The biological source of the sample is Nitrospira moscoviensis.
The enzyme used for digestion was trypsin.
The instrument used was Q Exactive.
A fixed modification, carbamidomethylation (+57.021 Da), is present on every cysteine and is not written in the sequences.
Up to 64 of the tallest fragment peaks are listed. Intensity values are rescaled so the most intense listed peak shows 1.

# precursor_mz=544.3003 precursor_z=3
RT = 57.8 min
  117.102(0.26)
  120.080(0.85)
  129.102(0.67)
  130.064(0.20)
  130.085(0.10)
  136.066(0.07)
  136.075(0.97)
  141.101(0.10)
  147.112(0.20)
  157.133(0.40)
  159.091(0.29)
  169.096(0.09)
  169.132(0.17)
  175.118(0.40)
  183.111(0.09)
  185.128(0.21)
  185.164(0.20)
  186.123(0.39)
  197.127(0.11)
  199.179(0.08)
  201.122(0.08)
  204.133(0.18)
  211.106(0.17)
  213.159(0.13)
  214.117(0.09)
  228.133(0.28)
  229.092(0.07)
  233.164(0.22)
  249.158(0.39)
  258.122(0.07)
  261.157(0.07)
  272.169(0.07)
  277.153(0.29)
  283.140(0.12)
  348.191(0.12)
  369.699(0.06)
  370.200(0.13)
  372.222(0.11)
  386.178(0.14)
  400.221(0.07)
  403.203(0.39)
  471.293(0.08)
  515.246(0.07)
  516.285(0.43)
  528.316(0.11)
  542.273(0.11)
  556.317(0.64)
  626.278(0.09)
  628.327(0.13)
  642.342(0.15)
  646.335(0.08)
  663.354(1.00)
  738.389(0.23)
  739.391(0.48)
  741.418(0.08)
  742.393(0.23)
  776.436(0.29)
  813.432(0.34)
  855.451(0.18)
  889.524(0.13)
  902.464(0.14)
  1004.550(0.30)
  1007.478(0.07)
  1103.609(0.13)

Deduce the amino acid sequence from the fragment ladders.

Precursor (3+) at m/z 544.3003: neutral mass 1629.879 Da.

y ions, from the C-terminus, starting at water plus a proton (19.018):
y1 175.118: +156.100 = R
y3 403.203: +228.085 = a gap that fits M + P, or N + N (order open)
y4 516.285: +113.082 = L/I
y5 663.354: +147.069 = F
y6 776.436: +113.082 = L/I
y7 889.524: +113.088 = L/I
y8 1004.550: +115.026 = D
y9 1103.609: +99.059 = V
The gap from the last y ion to the whole peptide (MH+) is 527.28, which corresponds to an unassigned stretch

b series (read from the N-terminus; start 1.007, a proton):
b2 228.133: +227.126 = a gap that fits A + R, or L/I + N, or Q + V (order open)
b? 855.451: +627.318 = an unassigned stretch

From b 228.133, y 1103.609 and the neutral mass: 300.15 = an unassigned stretch

From these steps alone: {227.126}{300.15}VDLLFL{228.085}R. Each L may be isoleucine.

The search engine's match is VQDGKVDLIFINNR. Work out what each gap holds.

VQ weighs 227.127, for the gap of 227.126.
DGK weighs 300.143, for the gap of 300.15.
NN weighs 228.086, for the gap of 228.085.
Its calculated mass is 1629.884 Da, and the precursor gives 1629.879.

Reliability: 99%
What each peak is:
ion	m/z
Imm-F	120.080
y1	175.118
b2-NH3	211.106
b2	228.133
y3-NH3	386.178
y3	403.203
y4	516.285
y5	663.354
y6	776.436
b8	855.451
y7	889.524
y8	1004.550
y9	1103.609